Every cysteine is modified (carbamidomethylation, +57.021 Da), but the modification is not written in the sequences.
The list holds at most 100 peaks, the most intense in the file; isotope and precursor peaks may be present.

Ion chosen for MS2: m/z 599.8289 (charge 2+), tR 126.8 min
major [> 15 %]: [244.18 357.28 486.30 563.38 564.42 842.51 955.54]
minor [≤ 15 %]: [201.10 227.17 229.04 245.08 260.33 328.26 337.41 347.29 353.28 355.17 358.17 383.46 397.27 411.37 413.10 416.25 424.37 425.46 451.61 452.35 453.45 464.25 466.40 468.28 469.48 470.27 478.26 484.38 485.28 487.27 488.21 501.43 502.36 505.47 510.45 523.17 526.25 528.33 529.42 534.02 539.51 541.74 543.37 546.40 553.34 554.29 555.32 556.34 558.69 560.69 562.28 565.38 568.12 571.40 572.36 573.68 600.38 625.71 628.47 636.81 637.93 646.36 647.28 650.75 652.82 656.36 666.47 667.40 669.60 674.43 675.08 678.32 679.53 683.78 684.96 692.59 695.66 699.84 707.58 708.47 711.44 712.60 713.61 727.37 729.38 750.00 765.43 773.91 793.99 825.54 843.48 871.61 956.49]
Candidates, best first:
  DIVCIQILPQ | 99%
Modifications: only the fixed ones
Formula: C53H91N13O16S
Bond coverage: 5 of 9
Taxon: Schizosaccharomyces pombe
Order taken from the database: D1-V3, I5-Q6, P9-Q10
Interpreted peaks:
a2+: 201.10
y2-NH3+: 227.17
y2+: 244.18
b3+: 328.26
y3+: 357.28
y3+ 13C: 358.17
y4-H2O+: 452.35
b4-H2O+ or y4+: 470.27
b4+: 488.21
b6+: 729.38
b7-NH3+: 825.54
b7+: 842.51
b7+ 13C: 843.48
y7+: 871.61
b8+: 955.54
b8+ 13C: 956.49

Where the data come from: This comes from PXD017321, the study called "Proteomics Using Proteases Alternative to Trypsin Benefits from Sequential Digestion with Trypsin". The sample under study is from Schizosaccharomyces pombe OY26. Sample conditions: strain: oy26; material: whole cell lysate; extract: in-gel digest with AspN. Protease for the digest: Asp-N. Fragmentation was carried out by CID, with LTQ Orbitrap Elite as the instrument. Fragment masses are of low resolution, good to about 0.5 m/z.